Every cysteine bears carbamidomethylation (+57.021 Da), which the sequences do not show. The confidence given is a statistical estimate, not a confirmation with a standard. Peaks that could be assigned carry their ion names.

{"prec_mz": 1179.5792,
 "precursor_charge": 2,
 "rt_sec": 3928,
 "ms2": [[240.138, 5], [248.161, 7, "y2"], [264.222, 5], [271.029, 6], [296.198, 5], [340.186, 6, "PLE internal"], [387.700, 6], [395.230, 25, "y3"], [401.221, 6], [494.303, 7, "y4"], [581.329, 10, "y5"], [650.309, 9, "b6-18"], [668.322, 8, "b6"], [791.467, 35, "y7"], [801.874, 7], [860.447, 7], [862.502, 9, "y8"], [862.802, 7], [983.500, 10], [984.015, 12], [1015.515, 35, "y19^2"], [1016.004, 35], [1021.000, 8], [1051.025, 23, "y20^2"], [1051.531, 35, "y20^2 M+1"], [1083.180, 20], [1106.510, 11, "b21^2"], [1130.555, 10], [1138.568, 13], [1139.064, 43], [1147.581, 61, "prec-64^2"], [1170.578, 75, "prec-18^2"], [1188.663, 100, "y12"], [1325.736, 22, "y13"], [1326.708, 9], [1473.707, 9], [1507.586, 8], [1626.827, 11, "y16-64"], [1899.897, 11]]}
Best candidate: EQAPLEMSM(+15.99)HPAASAPLSVFTK - tentative, 60%; EQAPLEM(+15.99)SMHPAASAPLSVFTK - speculative, 35%
From protein: Transcription initiation factor TFIID subunit 2 (TAF2, Q6P1X5)
Measured neutral mass: 2357.144 Da

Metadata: The sample derives from Homo sapiens. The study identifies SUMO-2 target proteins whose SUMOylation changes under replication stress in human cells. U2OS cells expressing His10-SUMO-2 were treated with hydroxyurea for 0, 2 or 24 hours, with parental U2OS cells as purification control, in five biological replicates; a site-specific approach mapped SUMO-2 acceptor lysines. Recorded for this sample: strain: U2OS; treatment: untreated; time: 0 h; extract: His10-SUMO-2 conjugate purification (denaturing). Digested with trypsin. Fragmentation | HCD.